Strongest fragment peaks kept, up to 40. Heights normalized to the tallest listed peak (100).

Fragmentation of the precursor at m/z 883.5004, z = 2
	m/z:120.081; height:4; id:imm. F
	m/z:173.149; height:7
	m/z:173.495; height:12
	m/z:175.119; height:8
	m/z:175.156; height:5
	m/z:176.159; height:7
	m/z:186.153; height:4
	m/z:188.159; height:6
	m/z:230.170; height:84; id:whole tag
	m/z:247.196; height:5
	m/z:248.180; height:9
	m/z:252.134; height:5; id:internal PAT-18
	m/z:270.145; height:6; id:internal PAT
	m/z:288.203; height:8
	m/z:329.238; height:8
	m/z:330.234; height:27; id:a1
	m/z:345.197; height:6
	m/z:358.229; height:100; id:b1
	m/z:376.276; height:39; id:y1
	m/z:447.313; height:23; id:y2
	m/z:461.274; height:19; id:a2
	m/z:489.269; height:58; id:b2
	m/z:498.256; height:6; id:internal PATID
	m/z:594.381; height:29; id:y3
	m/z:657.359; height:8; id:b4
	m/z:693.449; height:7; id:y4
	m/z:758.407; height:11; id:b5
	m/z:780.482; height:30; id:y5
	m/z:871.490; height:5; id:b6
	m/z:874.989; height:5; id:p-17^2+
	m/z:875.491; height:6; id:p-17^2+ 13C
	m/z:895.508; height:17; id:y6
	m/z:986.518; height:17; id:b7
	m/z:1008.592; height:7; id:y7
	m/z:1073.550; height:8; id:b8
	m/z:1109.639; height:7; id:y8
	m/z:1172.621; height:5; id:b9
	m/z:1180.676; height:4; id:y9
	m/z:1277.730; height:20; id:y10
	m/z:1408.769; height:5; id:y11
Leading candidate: [+229.1629]-QMPATIDSVFAK[+229.1629] (prob. 99%)
Modified residues: a TMT 6/10/11-plex tag on the N-terminus and a TMT 6/10/11-plex tag on K12
Molecular formula: C74[13C]8H134N16[15N]2O22S
Theoretical neutral mass: 1764.9850 Da
Intensity explained: 87%
Backbone bonds with an ion: 11 of 11
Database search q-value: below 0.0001
Precursor neutral mass: 1764.986 Da

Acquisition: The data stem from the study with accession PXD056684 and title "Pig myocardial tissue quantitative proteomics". This sample is of Sus scrofa domesticus origin. Recorded for this sample: strain: Large White; material: myocardial tissue. The enzyme used for digestion was trypsin. MS/MS on Orbitrap Fusion, fragmentation by HCD.